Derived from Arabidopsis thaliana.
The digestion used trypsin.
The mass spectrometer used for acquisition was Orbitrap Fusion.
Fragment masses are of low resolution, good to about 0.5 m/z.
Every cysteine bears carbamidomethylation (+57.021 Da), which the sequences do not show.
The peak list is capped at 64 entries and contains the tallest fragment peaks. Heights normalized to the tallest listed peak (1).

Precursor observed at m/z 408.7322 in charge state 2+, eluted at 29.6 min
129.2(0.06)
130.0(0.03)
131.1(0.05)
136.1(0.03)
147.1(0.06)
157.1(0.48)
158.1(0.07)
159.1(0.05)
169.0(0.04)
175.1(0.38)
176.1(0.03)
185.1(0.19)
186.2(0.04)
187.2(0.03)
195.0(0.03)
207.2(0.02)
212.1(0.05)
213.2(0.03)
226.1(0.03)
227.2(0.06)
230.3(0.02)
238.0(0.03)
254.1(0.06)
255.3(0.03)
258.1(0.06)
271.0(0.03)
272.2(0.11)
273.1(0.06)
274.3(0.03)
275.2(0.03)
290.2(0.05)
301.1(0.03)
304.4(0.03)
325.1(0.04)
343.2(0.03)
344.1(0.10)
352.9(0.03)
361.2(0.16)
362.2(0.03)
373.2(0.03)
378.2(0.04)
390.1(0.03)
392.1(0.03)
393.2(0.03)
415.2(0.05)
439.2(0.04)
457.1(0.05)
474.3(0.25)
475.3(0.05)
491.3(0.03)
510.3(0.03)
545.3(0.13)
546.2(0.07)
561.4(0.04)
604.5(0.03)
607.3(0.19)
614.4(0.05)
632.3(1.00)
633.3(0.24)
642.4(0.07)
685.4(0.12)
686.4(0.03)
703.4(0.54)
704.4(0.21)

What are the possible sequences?
  LASALADR (99%)

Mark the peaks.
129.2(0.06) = unknown
130.0(0.03) = unknown
131.1(0.05) = unknown
136.1(0.03) = unknown
147.1(0.06) = unknown
157.1(0.48) = a2 or y1-H2O
158.1(0.07) = unknown
159.1(0.05) = unknown
169.0(0.04) = unknown
175.1(0.38) = y1
176.1(0.03) = unknown
185.1(0.19) = b2
186.2(0.04) = unknown
187.2(0.03) = unknown
195.0(0.03) = unknown
207.2(0.02) = unknown
212.1(0.05) = unknown
213.2(0.03) = unknown
226.1(0.03) = unknown
227.2(0.06) = unknown
230.3(0.02) = unknown
238.0(0.03) = unknown
254.1(0.06) = b3-H2O
255.3(0.03) = unknown
258.1(0.06) = unknown
271.0(0.03) = unknown
272.2(0.11) = b3
273.1(0.06) = unknown
274.3(0.03) = unknown
275.2(0.03) = unknown
290.2(0.05) = y2
301.1(0.03) = unknown
304.4(0.03) = unknown
325.1(0.04) = unknown
343.2(0.03) = unknown
344.1(0.10) = y3-NH3
352.9(0.03) = unknown
361.2(0.16) = y3
362.2(0.03) = y3 iso1
373.2(0.03) = unknown
378.2(0.04) = unknown
390.1(0.03) = unknown
392.1(0.03) = unknown
393.2(0.03) = unknown
415.2(0.05) = unknown
439.2(0.04) = unknown
457.1(0.05) = unknown
474.3(0.25) = y4
475.3(0.05) = y4 iso1
491.3(0.03) = unknown
510.3(0.03) = unknown
545.3(0.13) = y5
546.2(0.07) = unknown
561.4(0.04) = unknown
604.5(0.03) = unknown
607.3(0.19) = unknown
614.4(0.05) = unknown
632.3(1.00) = y6
633.3(0.24) = y6 iso1
642.4(0.07) = b7
685.4(0.12) = y7-H2O
686.4(0.03) = unknown
703.4(0.54) = y7
704.4(0.21) = y7 iso1

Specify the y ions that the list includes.
y1, y2, y3, y4, y5, y6 and y7.

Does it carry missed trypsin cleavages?
None were missed.